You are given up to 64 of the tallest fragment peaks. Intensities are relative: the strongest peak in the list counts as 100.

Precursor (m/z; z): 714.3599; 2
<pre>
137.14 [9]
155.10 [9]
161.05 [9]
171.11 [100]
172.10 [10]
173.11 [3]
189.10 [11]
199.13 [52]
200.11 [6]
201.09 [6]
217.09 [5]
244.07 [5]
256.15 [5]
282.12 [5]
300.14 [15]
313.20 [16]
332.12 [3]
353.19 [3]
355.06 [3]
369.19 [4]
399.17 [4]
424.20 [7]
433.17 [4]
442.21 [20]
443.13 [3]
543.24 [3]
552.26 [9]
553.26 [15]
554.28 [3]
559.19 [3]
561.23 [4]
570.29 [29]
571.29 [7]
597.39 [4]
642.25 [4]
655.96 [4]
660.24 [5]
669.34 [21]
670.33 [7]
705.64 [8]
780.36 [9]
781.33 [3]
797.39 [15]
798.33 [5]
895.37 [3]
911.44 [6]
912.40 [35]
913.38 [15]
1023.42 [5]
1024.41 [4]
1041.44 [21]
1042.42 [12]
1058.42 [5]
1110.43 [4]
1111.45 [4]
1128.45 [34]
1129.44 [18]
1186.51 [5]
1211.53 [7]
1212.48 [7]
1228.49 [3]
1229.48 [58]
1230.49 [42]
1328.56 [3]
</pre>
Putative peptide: VVTSEDQVQEGTK[Label:13C(6)15N(2)]
Est. probability: 99%
Mods: a heavy SILAC label on K13
Molecular formula: C52[13C]6H98N14[15N]2O25
Bond coverage: 12 of 12
From protein: Cytoskeleton-associated protein 2 (CKAP2, Q8WWK9)
Position in protein: 58-70
Organism: Homo sapiens
Order not shown by the fragments: none
Labelled peaks:
- 171.11: a2+
- 1229.48: y11+
- 199.13: b2+
- 1230.49: y11+ isotope
- 912.40: y8+
- 1128.45: y10+
- 570.29: y5+
- 669.34: y6+
- 1041.44: y9+
- 442.21: y4+
- 1129.44: y10+ isotope
- 313.20: y3+
- 913.38: y8+ isotope
- 300.14: b3+
- 797.39: y7+
- 553.26: y5-NH3+
- 1042.42: y9+ isotope
- 137.14: y1-H2O+
- 552.26: y5-H2O+
- 155.10: y1+
- 780.36: y7-NH3+
- 705.64: precursor-H2O++
- 1211.53: y11-H2O+
- 424.20: y4-H2O+
- 670.33: y6+ isotope
- 571.29: y5+ isotope
- 798.33: y7+ isotope
- 256.15: y2+
- 1023.42: y9-H2O+
- 282.12: b3-H2O+
- 1110.43: y10-H2O+
- 369.19: b4-H2O+
- 399.17: y7++
- 443.13: y4+ isotope
- 1328.56: y12+
- 895.37: y8-NH3+
- 554.28: y5-NH3+ isotope
- 781.33: y7-NH3+ isotope

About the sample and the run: Sample: Homo sapiens. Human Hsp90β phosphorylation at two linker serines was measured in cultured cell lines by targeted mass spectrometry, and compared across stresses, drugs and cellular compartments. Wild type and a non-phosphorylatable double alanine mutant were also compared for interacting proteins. The peptides were measured on Orbitrap Fusion. Fragment tolerance: 0.5 m/z.